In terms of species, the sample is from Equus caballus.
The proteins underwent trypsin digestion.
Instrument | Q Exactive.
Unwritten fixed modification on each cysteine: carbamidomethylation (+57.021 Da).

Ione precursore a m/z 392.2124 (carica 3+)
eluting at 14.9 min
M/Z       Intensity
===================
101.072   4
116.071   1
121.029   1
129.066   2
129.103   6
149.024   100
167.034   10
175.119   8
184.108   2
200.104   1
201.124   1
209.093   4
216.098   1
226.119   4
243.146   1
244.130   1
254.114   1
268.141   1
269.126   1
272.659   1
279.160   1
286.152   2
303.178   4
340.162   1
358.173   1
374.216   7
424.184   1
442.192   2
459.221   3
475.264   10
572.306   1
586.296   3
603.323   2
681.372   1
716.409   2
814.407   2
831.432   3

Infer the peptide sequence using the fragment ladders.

Precursor record: m/z 392.2124 | charge 3+ | neutral mass 1173.615 Da.

y ladder (C-terminus first), start = water + proton (19.018):
y1 175.119: +156.101 = R
y2 303.178: +128.059 = Q
y3 374.216: +71.038 = A
y4 475.264: +101.048 = T
y5 603.323: +128.059 = Q
y6 716.409: +113.086 = L/I
y7 831.432: +115.023 = D
MH+ minus the last y ion: 343.19 = an unassigned stretch

b ladder as read from the N-terminus, with a proton (1.007) as the base:
b2 216.098: +215.091 = possibly N + T, or Q + S
b4 459.221: +243.123 = possibly D + K, or R + S
b5 572.306: +113.085 = L/I

Across the two ladders, b 216.098 to the complement of y 831.432: 128.10 = K

Together the steps give [215.091 Da]KDLQTAQR, with each open stretch written as its mass. Read L as L or I.

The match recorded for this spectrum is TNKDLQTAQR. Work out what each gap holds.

Gap 215.091 -> TN (215.091)
Calculated mass 1173.610 Da; observed 1173.615 Da.

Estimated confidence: very high
Annotation:
101.072 → imm Q
175.119 → y1
216.098 → b2
286.152 → y2-NH3
303.178 → y2
358.173 → int(NKD)
374.216 → y3
442.192 → b4-NH3
459.221 → b4
475.264 → y4
572.306 → b5
586.296 → y5-NH3
603.323 → y5
716.409 → y6
814.407 → y7-NH3
831.432 → y7